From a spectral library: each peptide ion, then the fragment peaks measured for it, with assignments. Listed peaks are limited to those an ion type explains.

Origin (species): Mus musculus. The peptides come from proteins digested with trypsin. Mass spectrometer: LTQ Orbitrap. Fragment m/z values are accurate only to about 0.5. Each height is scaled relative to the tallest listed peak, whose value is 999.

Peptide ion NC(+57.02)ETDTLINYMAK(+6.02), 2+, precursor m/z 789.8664
275.3	258	b2
355.4	174	y3
404.1	172	b3
488.2	144	b4-17
518.2	266	y4
632.3	999	y5
633.5	236	y5 13C
704.2	166	b6-17
721.3	223	b6
733.1	164	y12^2
745.6	924	y6
780.9	850	prec-18^2
816.3	197	b7-18
929.3	232	b8-18
947.4	358	b8
959.6	402	y8
1061.5	122	b9
1074.6	500	y9
1175.7	476	y10
1176.8	109	y10 13C
1224.4	141	b10
1286.7	149	y11-18
1304.7	476	y11
1338.6	106	b11-17
1355.7	128	b11
Match probability: 0.99